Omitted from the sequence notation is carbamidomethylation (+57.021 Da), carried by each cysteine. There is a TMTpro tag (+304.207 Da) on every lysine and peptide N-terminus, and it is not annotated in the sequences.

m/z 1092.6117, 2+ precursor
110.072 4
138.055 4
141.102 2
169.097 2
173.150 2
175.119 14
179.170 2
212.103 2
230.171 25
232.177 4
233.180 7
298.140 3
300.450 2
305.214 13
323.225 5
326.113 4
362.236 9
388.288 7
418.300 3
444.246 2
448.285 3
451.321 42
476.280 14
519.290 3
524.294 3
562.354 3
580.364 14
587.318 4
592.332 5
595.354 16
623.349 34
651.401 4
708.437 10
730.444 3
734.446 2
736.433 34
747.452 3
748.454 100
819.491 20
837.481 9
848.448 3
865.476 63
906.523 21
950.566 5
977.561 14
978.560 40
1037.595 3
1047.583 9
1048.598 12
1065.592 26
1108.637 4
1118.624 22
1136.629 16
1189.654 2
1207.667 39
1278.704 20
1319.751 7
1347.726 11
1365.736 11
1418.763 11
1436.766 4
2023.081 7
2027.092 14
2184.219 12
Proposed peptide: GNFLELSAAASAPAEK (0.99)
Modifications: only the fixed ones | Intensity explained: 85% | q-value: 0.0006 | Protein: von Willebrand factor A domain-containing protein 1 (VWA1, Q6PCB0) | Organism: Homo sapiens | Residues the ladder does not order: none
Fragment ions: {"y1": 451.32, "y2": 580.36, "y3": 651.40, "y4": 748.45, "y5": 819.49, "y6": 906.52, "y7": 977.56, "y8": 1048.60, "y11": 1319.75, "b1": 362.24, "b2": 476.28, "b3": 623.35, "b4": 736.43, "b5": 865.48, "b6": 978.56, "b7": 1065.59, "b8": 1136.63, "b9": 1207.67, "b10": 1278.70, "b11": 1365.74, "b12": 1436.77, "y2-H2O": 562.35, "y4-H2O": 730.44, "b5-NH3": 848.45, "b7-H2O": 1047.58, "b8-H2O": 1118.62, "b9-H2O": 1189.65, "b11-H2O": 1347.73, "b12-H2O": 1418.76, "a2": 448.29, "a3": 595.35, "a4": 708.44, "a5": 837.48, "a6": 950.57, "a7": 1037.60, "a8": 1108.64, "prec": 2184.22, "int(AP-CO)": 141.10, "int(AP)": 169.10, "int(PAE)": 298.14, "cleaved tag": 305.21}

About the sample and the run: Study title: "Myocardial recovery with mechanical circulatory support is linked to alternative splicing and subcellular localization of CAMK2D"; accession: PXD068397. Species of origin: Homo sapiens. The study seeks molecular signatures of myocardial recovery (reverse remodeling) after left ventricular assist device support in heart failure. Paired pre- and post-LVAD myocardial samples from responders and non-responders, plus non-failing control hearts, were profiled by RNA-seq and TMT proteomics and phosphoproteomics, with follow-up in rodent cardiomyocytes and engineered heart tissues. Cleavage enzyme: trypsin. MS/MS acquired on Q Exactive HF-X. Fragments with a clear isotope pattern were recalculated as singly charged ions.